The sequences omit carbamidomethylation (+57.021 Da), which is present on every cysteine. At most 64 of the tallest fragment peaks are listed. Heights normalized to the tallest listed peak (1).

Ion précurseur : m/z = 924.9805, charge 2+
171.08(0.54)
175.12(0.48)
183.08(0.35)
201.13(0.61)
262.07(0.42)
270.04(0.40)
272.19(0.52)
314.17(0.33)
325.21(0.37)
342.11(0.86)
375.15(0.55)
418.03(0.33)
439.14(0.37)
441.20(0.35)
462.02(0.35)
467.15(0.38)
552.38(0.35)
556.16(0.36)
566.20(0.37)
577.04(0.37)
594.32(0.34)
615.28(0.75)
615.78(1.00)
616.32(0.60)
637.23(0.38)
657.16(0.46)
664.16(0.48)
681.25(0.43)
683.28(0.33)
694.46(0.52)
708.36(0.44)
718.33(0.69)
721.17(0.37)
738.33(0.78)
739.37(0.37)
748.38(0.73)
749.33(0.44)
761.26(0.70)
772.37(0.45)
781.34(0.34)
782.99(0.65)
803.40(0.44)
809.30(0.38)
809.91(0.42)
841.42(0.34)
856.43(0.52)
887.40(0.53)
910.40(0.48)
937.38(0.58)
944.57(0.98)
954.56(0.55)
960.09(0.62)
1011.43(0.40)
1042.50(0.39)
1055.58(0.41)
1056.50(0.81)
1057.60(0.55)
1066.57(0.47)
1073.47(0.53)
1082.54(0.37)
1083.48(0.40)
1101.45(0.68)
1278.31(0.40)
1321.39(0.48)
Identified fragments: y1 +R 175.12 | y2 +S 262.07 | y3 +L 375.15 | y6 +YPL 748.38 | y10++ 615.28 | b9 1101.45 | b9-H2O 1083.48 | y6 isotope 749.33
Call: FEDLDIRPDYPLLSR
Confidence: high
PTMs: none
Monoisotopic mass: 1847.9418 Da
Mass error: +2.5 ppm
Backbone bonds with an ion: 5 of 14
Species: Trichodesmium erythraeum
Order taken from the database: F1-D5, I6-D9, Y10-L12

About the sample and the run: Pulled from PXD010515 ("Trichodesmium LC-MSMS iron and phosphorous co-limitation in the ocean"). The analysed material came from Trichodesmium erythraeum IMS101. Sample conditions: strain: IMS101. The peptides result from digestion with trypsin. Instrument | Orbitrap Fusion. Fragments were measured at unit resolution, so match them within 0.5 m/z.